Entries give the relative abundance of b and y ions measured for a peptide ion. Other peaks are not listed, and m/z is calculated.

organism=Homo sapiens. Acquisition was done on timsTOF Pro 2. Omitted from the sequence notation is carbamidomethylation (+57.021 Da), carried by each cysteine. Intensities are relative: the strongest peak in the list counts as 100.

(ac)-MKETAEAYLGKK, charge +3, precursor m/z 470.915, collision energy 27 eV
275.208 = 100 "y2+"
332.229 = 62 "y3+"
445.313 = 61 "y4+"
540.258 = 24 "b9++"
608.377 = 57 "y5+"
679.414 = 10 "y6+"
808.456 = 43 "y7+"
980.541 = 40 "y9+"
1109.584 = 10 "y10+"

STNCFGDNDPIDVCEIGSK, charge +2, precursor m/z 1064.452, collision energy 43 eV
291.166 = 100 "y3+"
404.250 = 93 "y4+"
463.161 = 24 "b4+"
533.293 = 67 "y5+"
693.324 = 22 "y6+"
792.392 = 29 "y7+"
907.419 = 24 "y8+"
1011.347 = 24 "b9+"
1117.556 = 56 "y10+"
1232.583 = 22 "y11+"
1346.626 = 24 "y12+"
1461.653 = 69 "y13+"

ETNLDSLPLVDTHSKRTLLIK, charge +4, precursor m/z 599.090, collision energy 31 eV
231.098 = 75 "b2+"
260.197 = 34 "y2+"
373.281 = 80 "y3+"
458.225 = 80 "b4+"
548.353 = 75 "y9++"
598.877 = 14 "y10++"
656.391 = 63 "y11++"
660.284 = 28 "b6+"
705.925 = 66 "y12++"
743.514 = 46 "y6+"
761.873 = 39 "b14++"
762.467 = 61 "y13++"
773.368 = 57 "b7+"
810.993 = 100 "y14++"
871.609 = 43 "y7+"
911.051 = 27 "y16++"
958.641 = 14 "y8+"
968.565 = 44 "y17++"
1410.843 = 28 "y12+"

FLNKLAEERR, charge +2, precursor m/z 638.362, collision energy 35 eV
261.160 = 19 "b2+"
331.220 = 26 "y2+"
375.203 = 98 "b3+"
460.263 = 42 "y3+"
616.382 = 100 "b5+"
660.342 = 60 "y5+"
687.419 = 74 "b6+"
773.426 = 89 "y6+"
901.521 = 19 "y7+"
945.504 = 72 "b8+"
1015.564 = 87 "y8+"
1101.605 = 21 "b9+"

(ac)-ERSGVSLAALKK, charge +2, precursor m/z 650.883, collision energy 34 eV
275.208 = 92 "y2+"
388.292 = 31 "y3+"
459.329 = 39 "y4+"
643.450 = 100 "y6+"
658.315 = 92 "b6+"
730.482 = 74 "y7+"
771.400 = 14 "b7+"
842.437 = 36 "b8+"
913.474 = 38 "b9+"
1026.558 = 74 "b10+"
1154.653 = 56 "b11+"

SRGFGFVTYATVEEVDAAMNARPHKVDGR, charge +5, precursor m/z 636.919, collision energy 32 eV
232.140 = 92 "y2+"
446.236 = 51 "y4+"
505.252 = 26 "b5+"
518.294 = 15 "y9++"
575.315 = 28 "y10++"
652.320 = 51 "b6+"
711.873 = 17 "y13++"
818.920 = 32 "y15++"
852.436 = 14 "b8+"
883.442 = 29 "y16++"
947.963 = 55 "y17++"
997.497 = 100 "y18++"
1048.021 = 45 "y19++"
1083.540 = 14 "y20++"
1187.584 = 31 "b11+"

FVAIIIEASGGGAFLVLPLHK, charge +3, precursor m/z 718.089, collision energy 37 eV
247.144 = 41 "b2+"
284.172 = 41 "y2+"
318.181 = 84 "b3+"
410.276 = 31 "y7++"
494.309 = 99 "y4+"
544.349 = 16 "b5+"
547.840 = 100 "y10++"
607.393 = 34 "y5+"
648.377 = 40 "y13++"
706.461 = 21 "y6+"
819.545 = 82 "y7+"
861.501 = 38 "y17++"
918.043 = 37 "y18++"
953.562 = 29 "y19++"
966.614 = 44 "y8+"
1151.693 = 15 "y11+"
1208.715 = 47 "y12+"
1295.747 = 81 "y13+"
1495.827 = 35 "y15+"

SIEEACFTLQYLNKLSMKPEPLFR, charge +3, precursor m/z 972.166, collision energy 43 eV
330.166 = 23 "b3+"
443.761 = 27 "y7++"
459.209 = 53 "b4+"
509.281 = 60 "y8++"
530.246 = 33 "b5+"
532.324 = 41 "y4+"
552.797 = 70 "y9++"
609.339 = 33 "y10++"
690.276 = 49 "b6+"
730.408 = 12 "y12++"
758.420 = 41 "y6+"
868.482 = 49 "y14++"
886.515 = 16 "y7+"
932.511 = 100 "y15++"
989.053 = 25 "y16++"
1017.555 = 29 "y8+"
1039.577 = 45 "y17++"
1104.587 = 30 "y9+"
1113.111 = 90 "y18++"
1193.126 = 25 "y19++"
1217.671 = 64 "y10+"
1228.645 = 47 "y20++"
1293.166 = 64 "y21++"
1342.598 = 27 "b11+"
1357.688 = 16 "y22++"
1455.682 = 26 "b12+"
1459.809 = 27 "y12+"

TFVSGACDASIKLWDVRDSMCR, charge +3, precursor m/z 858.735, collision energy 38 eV
249.123 = 53 "b2+"
348.192 = 13 "b3+"
435.224 = 45 "b4+"
462.213 = 61 "y7++"
492.245 = 27 "b5+"
553.222 = 22 "y4+"
563.282 = 13 "b6+"
612.766 = 25 "y9++"
668.249 = 35 "y5+"
669.308 = 10 "y10++"
733.356 = 21 "y11++"
833.414 = 43 "y13++"
838.340 = 21 "b8+"
868.932 = 40 "y14++"
923.419 = 49 "y7+"
1006.461 = 37 "y16++"
1011.491 = 47 "b18++"
1041.979 = 48 "y17++"
1070.490 = 65 "y18++"
1114.006 = 100 "y19++"
1163.541 = 61 "y20++"
1237.588 = 48 "b12+"
1337.609 = 23 "y10+"
1651.778 = 20 "b15+"

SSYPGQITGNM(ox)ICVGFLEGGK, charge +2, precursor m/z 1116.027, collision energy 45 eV
261.156 = 49 "y3+"
390.198 = 22 "y4+"
503.282 = 84 "y5+"
620.267 = 86 "b6+"
650.351 = 78 "y6+"
707.372 = 100 "y7+"
733.352 = 22 "b7+"
806.441 = 88 "y8+"
834.399 = 53 "b8+"
966.471 = 20 "y9+"
1340.634 = 20 "y12+"
1397.655 = 51 "y13+"
1498.703 = 84 "y14+"

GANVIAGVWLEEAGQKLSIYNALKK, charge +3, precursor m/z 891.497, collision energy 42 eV
243.109 = 33 "b3+"
342.177 = 81 "b4+"
455.261 = 28 "b5+"
459.329 = 20 "y4+"
526.298 = 100 "b6+"
573.372 = 34 "y5+"
583.320 = 14 "b7+"
682.388 = 8 "b8+"
717.427 = 21 "y13++"
736.435 = 53 "y6+"
846.470 = 27 "y15++"
903.012 = 19 "y16++"
936.551 = 17 "y8+"
981.552 = 6 "b10+"
996.052 = 70 "y17++"
1045.586 = 26 "y18++"
1049.635 = 8 "y9+"
1074.097 = 71 "y19++"
1109.615 = 56 "y20++"
1110.594 = 19 "b11+"
1166.157 = 28 "y21++"
1177.730 = 31 "y10+"
1215.691 = 25 "y22++"
1362.810 = 15 "y12+"
1433.848 = 18 "y13+"
1562.890 = 23 "y14+"
1691.933 = 7 "y15+"